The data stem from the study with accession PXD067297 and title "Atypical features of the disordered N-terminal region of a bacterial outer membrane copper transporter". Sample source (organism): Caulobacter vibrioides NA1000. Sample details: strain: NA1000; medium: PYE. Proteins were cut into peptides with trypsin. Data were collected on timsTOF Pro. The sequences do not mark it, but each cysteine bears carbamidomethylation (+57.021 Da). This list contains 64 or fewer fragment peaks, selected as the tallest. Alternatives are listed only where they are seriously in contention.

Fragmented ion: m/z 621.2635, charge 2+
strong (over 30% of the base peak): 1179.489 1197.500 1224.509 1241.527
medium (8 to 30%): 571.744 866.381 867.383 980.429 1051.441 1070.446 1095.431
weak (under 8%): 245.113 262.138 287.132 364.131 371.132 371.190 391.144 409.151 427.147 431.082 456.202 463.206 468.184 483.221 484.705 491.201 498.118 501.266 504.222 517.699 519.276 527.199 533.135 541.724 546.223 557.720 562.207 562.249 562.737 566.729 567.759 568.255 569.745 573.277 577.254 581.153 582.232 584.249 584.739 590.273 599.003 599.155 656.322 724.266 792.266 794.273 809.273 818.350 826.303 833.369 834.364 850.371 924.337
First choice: M[Oxidation]NFGSGGNQDAK - very likely, 90%
Formula: C49H76N16O20S
Theoretical neutral mass: 1240.5143 Da
Explained intensity: 24%
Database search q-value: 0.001
Neutral mass: 1240.512 Da
Order taken from the database: M1-N2, G4-A11
Ion assignments: 833.369 (y9) | 980.429 (y10 +F) | 409.151 (b3 +M[Oxidation]NF) | 1095.431 (b11) | 391.144 (b3-18) | 1241.527 (parent) | 834.364 (y9 M+1)